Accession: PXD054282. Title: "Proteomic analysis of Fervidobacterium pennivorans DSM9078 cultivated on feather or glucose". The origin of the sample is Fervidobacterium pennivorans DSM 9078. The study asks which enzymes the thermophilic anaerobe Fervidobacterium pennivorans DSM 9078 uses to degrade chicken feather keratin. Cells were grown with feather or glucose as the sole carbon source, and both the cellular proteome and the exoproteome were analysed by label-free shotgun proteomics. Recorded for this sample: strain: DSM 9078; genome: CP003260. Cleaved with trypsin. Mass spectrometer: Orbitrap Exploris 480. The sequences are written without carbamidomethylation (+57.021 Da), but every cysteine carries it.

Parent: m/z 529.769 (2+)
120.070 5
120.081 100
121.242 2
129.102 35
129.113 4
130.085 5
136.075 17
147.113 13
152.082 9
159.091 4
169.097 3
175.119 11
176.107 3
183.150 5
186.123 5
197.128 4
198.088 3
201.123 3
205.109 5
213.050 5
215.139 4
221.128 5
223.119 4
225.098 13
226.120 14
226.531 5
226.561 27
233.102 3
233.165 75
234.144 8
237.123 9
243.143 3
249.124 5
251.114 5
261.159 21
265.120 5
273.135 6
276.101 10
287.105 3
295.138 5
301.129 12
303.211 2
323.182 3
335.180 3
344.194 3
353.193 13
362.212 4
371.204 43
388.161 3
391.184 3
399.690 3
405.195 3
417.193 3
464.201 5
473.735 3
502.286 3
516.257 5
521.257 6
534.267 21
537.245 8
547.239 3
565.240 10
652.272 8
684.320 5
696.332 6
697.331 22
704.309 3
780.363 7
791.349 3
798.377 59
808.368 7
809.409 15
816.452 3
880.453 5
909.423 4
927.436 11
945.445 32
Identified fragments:
y1+	147.113
y2+	234.144
y3+	371.204
y4+	534.267
y5+	697.331
y6+	798.377
y6++	399.690
y7+	945.445
b2+	261.159
y1-H2O+	129.102
y1-NH3+	130.085
y3-H2O+	353.193
y4-H2O+	516.257
y6-H2O+	780.363
y7-H2O+	927.436
b3-H2O+	344.194
a2+	233.165
precursor-NH3++	521.257
int. FT-CO	221.128
int. HS	225.098
int. TY-CO	237.123
int. FT	249.124
int. TY	265.120
int. YH-CO	273.135
int. YH	301.129
int. YHS	388.161
int. TYYH	565.240
imm F	120.081
imm Y	136.075
Best match: IFTYYHSK (high, 99%)
Modifications: none | Backbone bonds with an ion: 7 of 7 | Species: Fervidobacterium pennivorans | Specificity: one end was not made by the enzyme | Order not shown by the fragments: none